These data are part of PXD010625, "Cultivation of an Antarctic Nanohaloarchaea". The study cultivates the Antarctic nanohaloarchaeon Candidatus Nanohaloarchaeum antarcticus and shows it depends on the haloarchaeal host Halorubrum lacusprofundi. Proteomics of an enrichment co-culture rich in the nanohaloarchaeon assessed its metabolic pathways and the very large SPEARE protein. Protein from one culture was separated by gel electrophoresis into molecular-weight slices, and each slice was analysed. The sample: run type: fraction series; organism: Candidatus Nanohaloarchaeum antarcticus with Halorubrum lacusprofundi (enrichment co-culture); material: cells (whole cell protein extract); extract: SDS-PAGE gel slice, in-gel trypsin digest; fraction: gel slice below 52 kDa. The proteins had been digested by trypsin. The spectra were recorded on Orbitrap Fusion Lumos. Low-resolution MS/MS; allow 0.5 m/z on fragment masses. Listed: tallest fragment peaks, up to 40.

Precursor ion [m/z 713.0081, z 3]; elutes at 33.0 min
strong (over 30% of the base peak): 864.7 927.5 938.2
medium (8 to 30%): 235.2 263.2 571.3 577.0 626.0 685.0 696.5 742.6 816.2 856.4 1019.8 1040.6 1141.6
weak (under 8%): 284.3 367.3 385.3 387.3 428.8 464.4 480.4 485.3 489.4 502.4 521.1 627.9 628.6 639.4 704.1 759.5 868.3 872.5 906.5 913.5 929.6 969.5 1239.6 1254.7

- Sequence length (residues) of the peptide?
  Residues: 20.

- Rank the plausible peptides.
  VYFPFDGRGEPGPNDSGLGR
Probability correct: 99%

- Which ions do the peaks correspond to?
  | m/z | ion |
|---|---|
| 864.7 | y(17)++ |
| 938.2 | y(18)++ |
| 816.2 | y(16)++ or b(15)-H2O++ |
| 577.0 | y(17)+++ |
| 685.0 | y(14)++ |
| 235.2 | a(2)+ |
| 626.0 | y(18)+++ |
| 263.2 | b(2)+ |
| 1019.8 | y(19)++ |
| 742.6 | y(15)++ |
| 969.5 | y(10)+ |
| 485.3 | y(10)++ |
| 872.5 | y(9)+ |

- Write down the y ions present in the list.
  y9, y10, y14, y15, y17, y18 and y19.

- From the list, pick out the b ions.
  b2.

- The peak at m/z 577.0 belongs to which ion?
  m/z 577.0 is y(17)+++: the last 17 residues (PFDGRGEPGPNDSGLGR), charge 3+.